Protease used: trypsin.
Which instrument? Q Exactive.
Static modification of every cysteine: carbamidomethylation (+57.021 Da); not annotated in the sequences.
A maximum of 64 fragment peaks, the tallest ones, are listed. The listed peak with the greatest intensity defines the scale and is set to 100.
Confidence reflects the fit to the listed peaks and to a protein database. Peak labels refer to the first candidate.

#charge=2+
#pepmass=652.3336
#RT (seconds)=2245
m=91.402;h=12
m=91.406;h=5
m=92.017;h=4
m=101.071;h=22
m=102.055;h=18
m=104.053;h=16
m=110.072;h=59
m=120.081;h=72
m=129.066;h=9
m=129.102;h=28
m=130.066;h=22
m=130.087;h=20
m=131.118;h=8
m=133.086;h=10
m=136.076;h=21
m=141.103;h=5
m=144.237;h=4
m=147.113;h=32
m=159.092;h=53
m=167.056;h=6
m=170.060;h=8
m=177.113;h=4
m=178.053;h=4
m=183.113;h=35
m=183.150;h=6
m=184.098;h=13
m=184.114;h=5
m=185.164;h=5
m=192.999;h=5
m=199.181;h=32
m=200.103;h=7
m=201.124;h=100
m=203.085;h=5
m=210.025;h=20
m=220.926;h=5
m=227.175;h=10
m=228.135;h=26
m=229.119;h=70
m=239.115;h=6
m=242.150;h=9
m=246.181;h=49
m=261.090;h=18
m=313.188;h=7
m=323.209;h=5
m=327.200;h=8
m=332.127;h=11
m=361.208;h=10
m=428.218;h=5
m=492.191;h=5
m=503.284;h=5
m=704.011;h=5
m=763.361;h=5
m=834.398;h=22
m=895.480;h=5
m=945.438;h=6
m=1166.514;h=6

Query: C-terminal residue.
Lysine, K.

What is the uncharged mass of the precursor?
By the relation M = (m/z − 1.00728) × 2, M is 1302.653 Da.

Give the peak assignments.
{"147.113": "y1", "246.181": "y2", "361.208": "y3", "503.284": "y5", "763.361": "y7", "834.398": "y8", "229.119": "b2", "129.102": "y1-H2O", "130.087": "y1-NH3", "945.438": "y9-NH3", "201.124": "a2", "313.188": "internal-IQA", "332.127": "internal-AME", "101.071": "imm. Q", "102.055": "imm. E", "104.053": "imm. M"}

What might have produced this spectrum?
DLIQAMEAADVK [99%]

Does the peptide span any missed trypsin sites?
None were missed.